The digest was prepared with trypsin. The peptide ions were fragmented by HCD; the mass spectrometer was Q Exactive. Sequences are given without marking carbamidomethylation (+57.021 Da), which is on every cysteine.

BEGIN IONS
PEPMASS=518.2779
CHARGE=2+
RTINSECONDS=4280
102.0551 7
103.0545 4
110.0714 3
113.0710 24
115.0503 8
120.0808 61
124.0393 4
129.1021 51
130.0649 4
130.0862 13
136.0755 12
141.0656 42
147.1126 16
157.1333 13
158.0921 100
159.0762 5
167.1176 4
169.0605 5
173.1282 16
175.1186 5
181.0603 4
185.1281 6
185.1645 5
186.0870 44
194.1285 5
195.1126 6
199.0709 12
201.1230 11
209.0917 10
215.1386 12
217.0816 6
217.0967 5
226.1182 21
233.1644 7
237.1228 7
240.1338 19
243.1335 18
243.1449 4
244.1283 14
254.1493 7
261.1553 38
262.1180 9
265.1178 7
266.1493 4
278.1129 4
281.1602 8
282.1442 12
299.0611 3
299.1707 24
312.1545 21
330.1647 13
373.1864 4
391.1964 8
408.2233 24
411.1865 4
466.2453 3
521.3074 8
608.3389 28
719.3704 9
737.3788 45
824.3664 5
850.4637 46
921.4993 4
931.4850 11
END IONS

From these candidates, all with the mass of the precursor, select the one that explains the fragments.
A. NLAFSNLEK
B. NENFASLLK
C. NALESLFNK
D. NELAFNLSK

C
The matched b and y ions number 4 for A, 2 for B, 10 for C and 3 for D.

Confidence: 0.99
Ions assigned: 102.06 is imm(E), 120.08 is imm(F), 129.10 is y1-H2O, 130.09 is y1-NH3, 147.11 is y1, 157.13 is internal-AL-CO, 158.09 is a2, 169.06 is b2-NH3, 173.13 is internal-SL-CO, 185.13 is internal-AL, 186.09 is b2, 199.07 is internal-ES-H2O, 201.12 is internal-SL, 215.14 is internal-LE-CO, 217.08 is internal-ES, 243.13 is internal-LE, 243.14 is y2-H2O, 244.13 is y2-NH3, 261.16 is y2, 262.12 is internal-FN, 281.16 is b3-H2O, 282.14 is b3-NH3, 299.17 is b3, 312.15 is internal-LES-H2O, 330.16 is internal-LES, 391.20 is y3-NH3, 408.22 is y3, 411.19 is b4-NH3, 521.31 is y4, 608.34 is y5, 719.37 is y6-H2O, 737.38 is y6, 850.46 is y7, 921.50 is y8